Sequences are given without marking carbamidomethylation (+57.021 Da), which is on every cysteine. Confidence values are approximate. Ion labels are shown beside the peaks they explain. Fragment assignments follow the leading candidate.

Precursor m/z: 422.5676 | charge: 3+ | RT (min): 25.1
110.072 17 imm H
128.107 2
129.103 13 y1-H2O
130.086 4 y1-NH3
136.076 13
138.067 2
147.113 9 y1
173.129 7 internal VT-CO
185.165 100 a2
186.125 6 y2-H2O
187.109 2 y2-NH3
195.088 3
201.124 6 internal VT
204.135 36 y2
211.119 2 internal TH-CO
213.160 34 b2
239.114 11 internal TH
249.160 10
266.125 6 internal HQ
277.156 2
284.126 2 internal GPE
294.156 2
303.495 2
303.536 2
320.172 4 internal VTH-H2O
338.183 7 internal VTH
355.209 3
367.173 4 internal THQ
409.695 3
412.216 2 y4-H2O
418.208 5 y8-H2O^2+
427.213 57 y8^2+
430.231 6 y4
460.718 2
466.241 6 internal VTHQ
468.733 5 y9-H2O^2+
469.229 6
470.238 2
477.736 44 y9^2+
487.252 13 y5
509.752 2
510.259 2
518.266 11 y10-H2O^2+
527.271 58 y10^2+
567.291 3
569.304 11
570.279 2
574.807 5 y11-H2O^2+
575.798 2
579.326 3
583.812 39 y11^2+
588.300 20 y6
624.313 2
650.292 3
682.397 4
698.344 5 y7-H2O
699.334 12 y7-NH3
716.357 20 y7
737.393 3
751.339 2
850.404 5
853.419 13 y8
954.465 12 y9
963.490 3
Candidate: VLVTHQTGPEGK
Posterior probability: 99%
Runners-up: none
PTMs: none
Intensity explained: 86%
Backbone bonds with an ion: 10 of 11
Measured neutral mass: 1264.681 Da
Order not shown by the fragments: P9-E10

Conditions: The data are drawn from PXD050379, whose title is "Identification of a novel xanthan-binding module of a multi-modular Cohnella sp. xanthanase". In terms of species, the sample is from Cohnella sp. A xanthan-degrading Cohnella sp. isolate from spoiled food thickener was grown on LB, glucose mineral medium or xanthan mineral medium. Culture supernatant secretomes (three biological replicates per medium) were compared by label-free proteomics to find xanthan-induced enzymes, leading to the xanthanase CspXan9 and its novel CBM66 xanthan-binding module. Experimental condition: strain: 56 VKM B-36720; genome: JAZDQE000000000; material: culture supernatant (secretome); extract: in-gel tryptic digest. Cleaved with trypsin. Measured on Q Exactive HF (HCD).